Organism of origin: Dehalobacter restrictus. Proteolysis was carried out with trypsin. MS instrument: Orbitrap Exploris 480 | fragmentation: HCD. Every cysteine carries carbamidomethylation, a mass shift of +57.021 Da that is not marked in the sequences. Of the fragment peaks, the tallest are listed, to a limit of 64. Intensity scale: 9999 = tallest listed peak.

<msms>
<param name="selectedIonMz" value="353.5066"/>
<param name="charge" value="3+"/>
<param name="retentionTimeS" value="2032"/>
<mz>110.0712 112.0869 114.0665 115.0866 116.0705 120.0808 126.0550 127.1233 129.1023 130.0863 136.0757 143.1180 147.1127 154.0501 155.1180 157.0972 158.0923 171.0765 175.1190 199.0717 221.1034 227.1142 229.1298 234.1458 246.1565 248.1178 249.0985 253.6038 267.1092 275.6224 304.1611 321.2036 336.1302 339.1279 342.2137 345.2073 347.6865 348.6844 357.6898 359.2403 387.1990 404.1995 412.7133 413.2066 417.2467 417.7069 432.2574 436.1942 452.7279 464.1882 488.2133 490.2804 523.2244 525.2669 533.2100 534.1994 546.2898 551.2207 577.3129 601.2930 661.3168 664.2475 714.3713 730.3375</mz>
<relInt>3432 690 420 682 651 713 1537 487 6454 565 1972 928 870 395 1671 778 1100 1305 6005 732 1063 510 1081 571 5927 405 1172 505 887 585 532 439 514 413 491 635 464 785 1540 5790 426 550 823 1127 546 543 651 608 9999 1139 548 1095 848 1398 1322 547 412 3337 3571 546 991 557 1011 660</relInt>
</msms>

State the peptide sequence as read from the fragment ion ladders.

Taking the precursor at m/z 353.5066 with its charge of 3+, we get a neutral mass of 1057.498 Da.

y ions in order from the C-terminus, measured from water plus a proton (19.018):
y1 175.1190: +156.1012 = R
y2 246.1565: +71.0375 = A
y3 359.2403: +113.0838 = L/I
y4 490.2804: +131.0401 = M
y5 577.3129: +87.0325 = S
y6 714.3713: +137.0584 = H
Step from the final y ion to the whole peptide (MH+): 344.13 = a stretch that the mass alone does not identify

Combined: <344.13>HSMLAR. These steps give only the mass of each gap. L stands for leucine or isoleucine, which have the same mass.

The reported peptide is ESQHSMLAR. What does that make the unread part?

344.13 = ESQ (calculated 344.133)
The peptide's calculated mass is 1057.497 Da.

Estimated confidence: 0.99
Ion assignments: y1 +R at 175.1190; y2 +A at 246.1565; y3 +L at 359.2403; y4 +M at 490.2804; y5 +S at 577.3129; y6 +H at 714.3713; y6^2 at 357.6898; y1-NH3 at 158.0923; y2-NH3 at 229.1298; y3-NH3 at 342.2137; y6-H2O^2 at 348.6844; y7-H2O^2 at 412.7133; y7-NH3^2 at 413.2066; b2-H2O at 199.0717; b4-H2O at 464.1882; b5-H2O at 551.2207; immonium H at 110.0712; immonium R-NH3 at 112.0869